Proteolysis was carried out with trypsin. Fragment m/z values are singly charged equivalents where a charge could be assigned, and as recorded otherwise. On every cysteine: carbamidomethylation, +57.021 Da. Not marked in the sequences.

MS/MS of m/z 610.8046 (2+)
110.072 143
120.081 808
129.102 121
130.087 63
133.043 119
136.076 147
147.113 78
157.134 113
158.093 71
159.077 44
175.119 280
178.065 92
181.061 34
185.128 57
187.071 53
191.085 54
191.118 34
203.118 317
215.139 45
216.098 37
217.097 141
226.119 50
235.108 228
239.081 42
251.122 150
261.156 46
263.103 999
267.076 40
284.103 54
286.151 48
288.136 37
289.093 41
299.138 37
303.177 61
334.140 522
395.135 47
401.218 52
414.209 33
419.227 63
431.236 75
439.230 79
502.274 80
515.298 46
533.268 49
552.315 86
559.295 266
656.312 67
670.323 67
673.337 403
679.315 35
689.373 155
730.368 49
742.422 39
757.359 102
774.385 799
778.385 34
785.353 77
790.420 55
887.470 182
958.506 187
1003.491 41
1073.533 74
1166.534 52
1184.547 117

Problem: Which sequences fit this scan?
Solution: FDALTNGAQQR
Match probability: 99%
Alternatives: n/a

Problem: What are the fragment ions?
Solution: 263.103 is b2, 120.081 is F immonium, 774.385 is y7, 334.140 is b3, 673.337 is y6, 175.119 is y1, 559.295 is y5, 235.108 is a2, 958.506 is y9, 887.470 is y8, 157.134 is int(AL-CO), 757.359 is y7-NH3, 502.274 is y4, 431.236 is y3, 1073.533 is y10, 158.093 is y1-NH3, 656.312 is y6-NH3, 303.177 is y2, 185.128 is int(AL), 187.071 is int(DA), 286.151 is y2-NH3, 215.139 is int(LT), 159.077 is int(DA-CO), 216.098 is int(TN), 414.209 is y3-NH3

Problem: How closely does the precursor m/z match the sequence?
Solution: Calculated m/z 610.8046 implies an error of +0.1 ppm.

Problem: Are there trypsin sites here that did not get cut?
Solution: Missed sites: 0.